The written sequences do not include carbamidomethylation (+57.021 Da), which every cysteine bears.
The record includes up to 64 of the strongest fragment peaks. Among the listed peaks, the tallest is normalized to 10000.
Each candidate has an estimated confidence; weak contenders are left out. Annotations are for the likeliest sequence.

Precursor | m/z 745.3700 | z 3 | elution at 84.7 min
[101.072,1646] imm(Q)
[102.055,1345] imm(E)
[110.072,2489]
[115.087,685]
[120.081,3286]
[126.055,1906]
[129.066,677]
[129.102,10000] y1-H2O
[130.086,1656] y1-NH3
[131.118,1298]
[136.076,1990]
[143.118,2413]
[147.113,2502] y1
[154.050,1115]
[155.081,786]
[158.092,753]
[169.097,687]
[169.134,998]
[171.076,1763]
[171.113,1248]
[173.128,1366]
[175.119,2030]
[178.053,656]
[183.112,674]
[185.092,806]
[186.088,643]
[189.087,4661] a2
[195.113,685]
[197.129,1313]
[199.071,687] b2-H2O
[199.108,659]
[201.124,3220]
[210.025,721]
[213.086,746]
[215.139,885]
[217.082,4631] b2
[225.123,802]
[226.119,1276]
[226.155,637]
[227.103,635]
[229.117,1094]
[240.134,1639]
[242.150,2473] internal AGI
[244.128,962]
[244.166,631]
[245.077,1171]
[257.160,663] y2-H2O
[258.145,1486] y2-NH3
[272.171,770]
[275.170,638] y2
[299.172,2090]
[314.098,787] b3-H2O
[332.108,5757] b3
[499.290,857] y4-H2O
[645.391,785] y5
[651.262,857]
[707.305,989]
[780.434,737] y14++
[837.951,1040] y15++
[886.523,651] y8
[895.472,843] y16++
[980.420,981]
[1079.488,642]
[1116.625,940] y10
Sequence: SEDLDN[Deamidated]SIDKTEAGIKELQK
How sure: confident
Mods: deamidation on N6; Formula: C93H156N24O39; Mass error: -3.6 ppm; Explained intensity: 46%; Bonds covered: 10 of 19; Protein: Structural maintenance of chromosomes protein 3 (SMC3, Q9UQE7); Location: 880-899; Taxon: Homo sapiens; Neutral mass: 2233.088 Da; Order not fixed by the main ion series: S1-E2, S7-K10, T11-E12, A13-I15, K16-L18

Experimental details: The biological source of the sample is Homo sapiens. Sample conditions: material: peripheral blood mononuclear cells; treatment: untreated control; extract: nuclear proteins; method: Q Exactive LC-MS/MS. enzyme=trypsin. These are HCD spectra.